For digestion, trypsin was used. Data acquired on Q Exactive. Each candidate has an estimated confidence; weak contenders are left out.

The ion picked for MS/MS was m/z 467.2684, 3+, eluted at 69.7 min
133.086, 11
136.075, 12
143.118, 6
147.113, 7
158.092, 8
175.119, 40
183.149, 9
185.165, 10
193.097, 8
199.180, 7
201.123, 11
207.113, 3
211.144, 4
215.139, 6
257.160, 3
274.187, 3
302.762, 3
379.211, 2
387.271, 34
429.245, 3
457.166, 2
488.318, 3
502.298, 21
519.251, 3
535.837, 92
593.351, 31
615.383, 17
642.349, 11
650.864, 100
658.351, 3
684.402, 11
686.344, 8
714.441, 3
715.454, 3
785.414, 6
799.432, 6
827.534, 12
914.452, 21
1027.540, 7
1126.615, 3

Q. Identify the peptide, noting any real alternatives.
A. VDDSRLVIDLVR 99%

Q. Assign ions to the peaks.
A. 650.864 -> y11++, 535.837 -> y9++, 175.119 -> y1, 387.271 -> y3, 593.351 -> y10++, 502.298 -> y4, 615.383 -> y5, 827.534 -> y7, 642.349 -> y11-NH3++, 686.344 -> b6, 158.092 -> y1-NH3, 785.414 -> b7, 257.160 -> y2-NH3, 658.351 -> a6, 1126.615 -> b10, 274.187 -> y2

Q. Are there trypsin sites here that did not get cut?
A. n = 1; after R5.

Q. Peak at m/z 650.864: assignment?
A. The signal at m/z 650.864 is annotated y11++: the last 11 residues (DDSRLVIDLVR), charge 2+.

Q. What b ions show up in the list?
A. b6, b7 and b10.

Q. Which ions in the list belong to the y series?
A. y1, y2, y3, y4, y5, y7, y9, y10 and y11.